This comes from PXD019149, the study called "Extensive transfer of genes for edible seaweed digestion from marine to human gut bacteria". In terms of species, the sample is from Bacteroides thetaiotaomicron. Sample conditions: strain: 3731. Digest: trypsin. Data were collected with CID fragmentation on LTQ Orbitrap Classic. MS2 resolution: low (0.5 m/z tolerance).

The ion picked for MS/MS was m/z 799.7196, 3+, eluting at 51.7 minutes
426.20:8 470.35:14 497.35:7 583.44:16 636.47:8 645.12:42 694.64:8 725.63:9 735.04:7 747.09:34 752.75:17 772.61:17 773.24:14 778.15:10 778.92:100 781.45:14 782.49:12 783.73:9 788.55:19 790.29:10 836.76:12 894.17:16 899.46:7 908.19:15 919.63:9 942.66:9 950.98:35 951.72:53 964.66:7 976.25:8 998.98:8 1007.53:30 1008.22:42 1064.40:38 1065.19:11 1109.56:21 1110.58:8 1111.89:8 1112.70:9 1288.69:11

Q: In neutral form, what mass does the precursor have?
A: 2396.137 Da, which is the difference m/z − 1.00728 multiplied by 3.

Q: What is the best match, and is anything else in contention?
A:
1. AAQLLNDM(+15.99)HVPFEM(+15.99)NALSAHR [98%]

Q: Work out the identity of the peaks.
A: 470.35 y4, 497.35 b5, 583.44 y5, 645.12 y11^2, 694.64 y12^2, 752.75 y19^3, 836.76 y14^2, 894.17 y15^2, 908.19 b16^2, 950.98 y16^2, 964.66 b17^2, 1007.53 y17^2, 1008.22 b18^2, 1064.40 y18^2, 1109.56 b10, 1110.58 b10+i, 1288.69 y11

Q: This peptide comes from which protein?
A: N5-carboxyaminoimidazole ribonucleotide mutase (purE, A0A679HST8), residues 23 to 43.

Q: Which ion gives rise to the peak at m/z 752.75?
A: m/z 752.75 is due to y19^3, that is, the last 19 residues (QLLNDMHVPFEMNALSAHR), charge 3+.

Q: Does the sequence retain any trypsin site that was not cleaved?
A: No, none.

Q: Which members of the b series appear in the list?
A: b5, b10, b16, b17 and b18.